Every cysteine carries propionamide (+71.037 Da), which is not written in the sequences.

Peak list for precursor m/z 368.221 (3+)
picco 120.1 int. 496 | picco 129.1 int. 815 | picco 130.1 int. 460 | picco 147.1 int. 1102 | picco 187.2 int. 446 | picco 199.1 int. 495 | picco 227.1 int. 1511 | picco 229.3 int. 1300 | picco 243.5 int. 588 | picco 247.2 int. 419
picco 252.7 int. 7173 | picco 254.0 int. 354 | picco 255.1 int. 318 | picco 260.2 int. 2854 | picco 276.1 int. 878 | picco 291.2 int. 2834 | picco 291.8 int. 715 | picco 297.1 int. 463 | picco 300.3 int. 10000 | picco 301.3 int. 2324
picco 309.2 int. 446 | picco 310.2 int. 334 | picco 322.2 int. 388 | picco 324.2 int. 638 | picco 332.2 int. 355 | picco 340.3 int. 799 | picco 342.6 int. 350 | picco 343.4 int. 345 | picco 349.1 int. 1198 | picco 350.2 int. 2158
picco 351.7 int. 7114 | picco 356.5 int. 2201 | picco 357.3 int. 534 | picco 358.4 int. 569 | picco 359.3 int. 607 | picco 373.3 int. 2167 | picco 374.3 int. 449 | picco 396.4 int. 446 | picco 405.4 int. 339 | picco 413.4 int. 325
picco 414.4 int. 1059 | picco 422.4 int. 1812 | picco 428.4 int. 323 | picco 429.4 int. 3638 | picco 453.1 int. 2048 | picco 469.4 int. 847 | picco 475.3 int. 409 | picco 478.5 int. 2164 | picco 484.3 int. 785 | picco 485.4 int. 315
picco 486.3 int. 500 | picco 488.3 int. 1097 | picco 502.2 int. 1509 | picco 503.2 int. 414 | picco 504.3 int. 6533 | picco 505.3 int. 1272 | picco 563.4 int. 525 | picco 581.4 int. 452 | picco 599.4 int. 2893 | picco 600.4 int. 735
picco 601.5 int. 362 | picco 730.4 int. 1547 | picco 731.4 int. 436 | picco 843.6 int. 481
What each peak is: y1 +K at 147.1, y2 +I at 260.2, y3 +I at 373.3, y4 +E at 502.2, y5 +P at 599.4, y5(2+) at 300.3, y7(2+) +ID at 414.4, y8(2+) +K at 478.5, b2 +FK at 276.1, b4 +ID at 504.3, b4(2+) at 252.7, b6 +PE at 730.4, b7(2+) +I at 422.4, y1-H2O at 129.1, y4-H2O at 484.3, y5-H2O at 581.4, y5-H2O(2+) at 291.2, y8-H2O(2+) at 469.4, y3 13C at 374.3, y4-H2O 13C at 485.4, y4 13C at 503.2, b4 13C at 505.3, y5 13C at 600.4, b6 13C at 731.4
ID: FKIDPEIIK (99%)
Mods: none | Chemical formula: C53H87N11O14 | Bonds covered: 7 of 8 | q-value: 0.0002

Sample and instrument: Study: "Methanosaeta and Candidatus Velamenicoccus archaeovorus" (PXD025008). Cleaved with trypsin. Instrument used: LTQ Orbitrap Velos. Fragmentation used: CID. Expect fragment mass errors of up to 0.5 m/z.